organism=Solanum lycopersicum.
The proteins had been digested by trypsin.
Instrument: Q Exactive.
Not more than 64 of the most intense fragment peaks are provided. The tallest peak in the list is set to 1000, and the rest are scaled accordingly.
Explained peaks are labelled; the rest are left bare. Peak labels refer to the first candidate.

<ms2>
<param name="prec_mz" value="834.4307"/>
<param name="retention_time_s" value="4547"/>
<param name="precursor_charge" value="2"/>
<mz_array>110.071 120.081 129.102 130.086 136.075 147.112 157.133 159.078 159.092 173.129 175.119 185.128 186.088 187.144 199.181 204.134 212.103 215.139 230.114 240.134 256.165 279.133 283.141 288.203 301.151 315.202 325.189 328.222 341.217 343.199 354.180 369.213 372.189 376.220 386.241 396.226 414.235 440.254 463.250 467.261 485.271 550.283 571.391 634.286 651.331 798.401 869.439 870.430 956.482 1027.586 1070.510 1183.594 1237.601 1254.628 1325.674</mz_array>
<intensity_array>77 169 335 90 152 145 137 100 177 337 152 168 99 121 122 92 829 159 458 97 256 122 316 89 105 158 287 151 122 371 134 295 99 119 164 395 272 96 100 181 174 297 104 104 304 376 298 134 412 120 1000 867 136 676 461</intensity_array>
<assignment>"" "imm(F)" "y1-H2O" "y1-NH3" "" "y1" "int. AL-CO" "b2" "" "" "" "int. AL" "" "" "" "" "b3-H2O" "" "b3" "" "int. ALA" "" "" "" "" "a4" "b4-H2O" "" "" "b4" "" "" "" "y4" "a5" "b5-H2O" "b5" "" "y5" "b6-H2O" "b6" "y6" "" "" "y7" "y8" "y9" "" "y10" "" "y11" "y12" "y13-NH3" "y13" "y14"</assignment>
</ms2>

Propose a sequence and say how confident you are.
ASALAALNSAFTSSSAAK
Posterior probability: 0.99

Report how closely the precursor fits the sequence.
That is an error of -3.5 ppm, since the calculated m/z is 834.4336.

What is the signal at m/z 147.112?
m/z 147.112, ion y1, the last residue (K), charge 1+.